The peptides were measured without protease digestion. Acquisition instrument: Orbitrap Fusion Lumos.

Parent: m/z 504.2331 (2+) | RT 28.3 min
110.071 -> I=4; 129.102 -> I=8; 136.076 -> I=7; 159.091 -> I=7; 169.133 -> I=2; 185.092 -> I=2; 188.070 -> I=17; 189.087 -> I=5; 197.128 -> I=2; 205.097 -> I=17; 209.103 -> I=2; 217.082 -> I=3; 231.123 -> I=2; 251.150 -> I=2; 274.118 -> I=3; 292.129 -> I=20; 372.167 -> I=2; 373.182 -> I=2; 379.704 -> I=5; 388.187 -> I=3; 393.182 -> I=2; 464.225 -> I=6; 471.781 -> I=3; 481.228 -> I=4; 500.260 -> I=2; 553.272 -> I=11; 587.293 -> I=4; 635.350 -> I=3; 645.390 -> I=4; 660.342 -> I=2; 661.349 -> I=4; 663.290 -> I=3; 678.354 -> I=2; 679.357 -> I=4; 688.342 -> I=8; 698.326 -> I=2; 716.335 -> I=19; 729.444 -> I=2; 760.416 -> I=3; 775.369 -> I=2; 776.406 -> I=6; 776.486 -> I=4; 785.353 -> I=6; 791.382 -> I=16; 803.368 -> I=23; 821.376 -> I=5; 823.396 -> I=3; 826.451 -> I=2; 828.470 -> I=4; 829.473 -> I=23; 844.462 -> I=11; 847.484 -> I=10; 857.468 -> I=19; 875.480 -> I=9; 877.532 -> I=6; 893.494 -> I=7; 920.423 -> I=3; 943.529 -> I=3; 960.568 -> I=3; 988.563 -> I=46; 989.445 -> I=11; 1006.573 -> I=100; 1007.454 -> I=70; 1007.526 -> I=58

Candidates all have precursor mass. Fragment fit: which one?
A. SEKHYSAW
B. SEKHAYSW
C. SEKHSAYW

Choice B, SEKHAYSW. In terms of matched b and y ions, the counts are 6 for A, 9 for B and 6 for C.

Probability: 99%
What each peak is: 110.07: imm(H), 136.08: imm(Y), 159.09: imm(W), 189.09: a(2)+, 205.10: y(1)+, 217.08: b(2)+, 274.12: y(2)-H2O+, 292.13: y(2)+, 372.17: int. HAY, 393.18: b(7)-H2O++, 464.23: b(4)-H2O+, 500.26: int. KHAY, 553.27: b(5)+, 663.29: y(5)+, 688.34: a(6)+, 698.33: b(6)-H2O+, 716.34: b(6)+, 775.37: a(7)+, 785.35: b(7)-H2O+, 791.38: y(6)+, 803.37: b(7)+, 920.42: y(7)+, 1007.45: p+